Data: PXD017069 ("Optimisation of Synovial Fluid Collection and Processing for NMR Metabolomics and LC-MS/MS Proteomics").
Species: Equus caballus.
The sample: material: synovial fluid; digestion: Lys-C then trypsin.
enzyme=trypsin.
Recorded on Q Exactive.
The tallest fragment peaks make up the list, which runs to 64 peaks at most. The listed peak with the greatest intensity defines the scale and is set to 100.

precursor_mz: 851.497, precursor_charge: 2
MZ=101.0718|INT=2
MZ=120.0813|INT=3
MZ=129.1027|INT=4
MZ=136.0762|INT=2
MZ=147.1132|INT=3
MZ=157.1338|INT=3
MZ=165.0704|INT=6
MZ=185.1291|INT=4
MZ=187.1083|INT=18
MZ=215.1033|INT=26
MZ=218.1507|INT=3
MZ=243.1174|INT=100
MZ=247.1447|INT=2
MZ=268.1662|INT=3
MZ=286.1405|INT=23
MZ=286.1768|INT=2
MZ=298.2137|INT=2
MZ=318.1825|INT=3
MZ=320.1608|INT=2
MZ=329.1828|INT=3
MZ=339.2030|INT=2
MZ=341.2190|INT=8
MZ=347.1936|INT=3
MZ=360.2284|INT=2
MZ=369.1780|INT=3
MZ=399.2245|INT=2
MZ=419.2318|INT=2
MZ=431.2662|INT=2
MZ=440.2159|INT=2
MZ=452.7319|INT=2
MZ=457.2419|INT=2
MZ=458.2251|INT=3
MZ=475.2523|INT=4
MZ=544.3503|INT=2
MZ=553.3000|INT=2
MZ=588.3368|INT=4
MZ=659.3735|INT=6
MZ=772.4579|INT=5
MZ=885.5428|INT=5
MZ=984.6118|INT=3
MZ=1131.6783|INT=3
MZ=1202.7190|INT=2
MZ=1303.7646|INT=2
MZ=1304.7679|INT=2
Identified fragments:
  147.1132 y1
  218.1507 y2
  347.1936 y3
  475.2523 y4
  588.3368 y5
  659.3735 y6
  772.4579 y7
  885.5428 y8
  984.6118 y9
  1131.6783 y10
  1202.7190 y11
  1303.7646 y12
  215.1033 b2
  286.1405 b3
  399.2245 b4
  129.1027 y1-H2O
  329.1828 y3-H2O
  457.2419 y4-H2O
  458.2251 y4-NH3
  553.3000 b6-H2O
  187.1083 a2
  157.1338 AL-CO internal
  185.1291 AL internal
  247.1447 FV internal
  268.1662 ALT-H2O internal
  286.1768 ALT internal
  298.2137 LIA internal
  318.1825 AFV internal
  320.1608 TAF internal
  360.2284 FVL internal
  419.2318 TAFV internal
  431.2662 AFVL internal
  101.0718 immonium Q
  120.0813 immonium F
  1304.7679 y12+i
Candidate sequences: {"DVALTAFVLIALQEAK": 0.99}
Mods: none; Cleavages seen: 14 of 15; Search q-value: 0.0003; Protein match: Complement C3 (C3, F7BTW7); Position in protein: 1139-1154; Residues whose order the peaks leave open: D1-V2